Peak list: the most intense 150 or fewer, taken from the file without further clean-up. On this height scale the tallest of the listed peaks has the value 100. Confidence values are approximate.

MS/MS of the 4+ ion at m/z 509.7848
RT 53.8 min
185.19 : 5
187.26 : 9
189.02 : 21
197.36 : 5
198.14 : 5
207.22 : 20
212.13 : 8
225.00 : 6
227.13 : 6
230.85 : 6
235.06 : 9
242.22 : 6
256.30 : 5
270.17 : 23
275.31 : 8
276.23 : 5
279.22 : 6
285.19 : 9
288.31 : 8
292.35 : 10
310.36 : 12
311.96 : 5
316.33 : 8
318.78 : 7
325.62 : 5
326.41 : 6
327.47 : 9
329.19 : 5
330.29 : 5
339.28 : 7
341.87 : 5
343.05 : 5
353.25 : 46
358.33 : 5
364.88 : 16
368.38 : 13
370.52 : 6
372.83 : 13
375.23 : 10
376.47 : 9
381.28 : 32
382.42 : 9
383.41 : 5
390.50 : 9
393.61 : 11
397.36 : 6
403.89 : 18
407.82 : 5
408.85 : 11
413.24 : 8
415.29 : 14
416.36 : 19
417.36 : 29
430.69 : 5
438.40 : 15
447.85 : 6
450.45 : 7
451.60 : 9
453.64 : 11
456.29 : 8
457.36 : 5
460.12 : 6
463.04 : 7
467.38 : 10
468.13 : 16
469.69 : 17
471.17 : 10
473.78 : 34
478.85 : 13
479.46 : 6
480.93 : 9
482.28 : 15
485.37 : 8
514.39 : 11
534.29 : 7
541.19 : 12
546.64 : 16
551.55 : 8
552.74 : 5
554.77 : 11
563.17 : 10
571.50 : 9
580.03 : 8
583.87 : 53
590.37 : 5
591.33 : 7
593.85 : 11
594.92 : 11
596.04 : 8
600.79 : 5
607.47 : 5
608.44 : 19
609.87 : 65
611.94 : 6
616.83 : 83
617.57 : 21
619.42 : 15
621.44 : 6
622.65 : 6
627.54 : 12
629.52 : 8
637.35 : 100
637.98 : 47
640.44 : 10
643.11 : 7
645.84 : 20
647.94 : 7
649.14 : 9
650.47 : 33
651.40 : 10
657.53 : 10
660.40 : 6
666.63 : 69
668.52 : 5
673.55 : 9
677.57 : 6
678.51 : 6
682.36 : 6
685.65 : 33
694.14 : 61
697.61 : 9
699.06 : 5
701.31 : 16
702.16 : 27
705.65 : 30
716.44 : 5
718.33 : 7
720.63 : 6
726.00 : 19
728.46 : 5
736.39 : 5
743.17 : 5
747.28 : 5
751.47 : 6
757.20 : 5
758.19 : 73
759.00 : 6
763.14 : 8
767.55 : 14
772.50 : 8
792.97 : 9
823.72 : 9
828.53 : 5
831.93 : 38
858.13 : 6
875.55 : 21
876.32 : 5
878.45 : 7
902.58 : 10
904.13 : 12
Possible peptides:
  TSVSFLSRPDLPNLAYKK | 99%
Mods: none
Molecular formula: C93H150N24O27
Share of listed intensity explained: 19%
Bond coverage: 10 of 17
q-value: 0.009
Precursor neutral mass: 2035.110 Da
Stretches of unproven order: T1-S2, S7-R8, P9-D10, L11-P12, N13-A15
Fragment matches: b2 at 189.02 | b3-H2O at 270.17 | y2 at 275.31 | b4 at 375.23 | y3 at 438.40 | y8 2+ at 473.78 | y15 3+ at 583.87 | y16 3+ at 616.83 | y12 2+ at 701.31 | y6 at 736.39 | y13 2+ at 758.19 | y14 2+ at 831.93 | b8 at 878.45

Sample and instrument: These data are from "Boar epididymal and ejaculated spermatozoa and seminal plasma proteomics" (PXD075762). Species sampled: Sus scrofa domesticus. Experimental condition: strain: Pietrain; material: epididymal spermatozoa; health: mature fertile; fraction: gel band 14; extract: SDS extraction, SDS-PAGE in-gel tryptic digest. Proteolysis: trypsin. Instrument: LTQ Orbitrap Velos, CID. Fragments were measured at unit resolution, so match them within 0.5 m/z.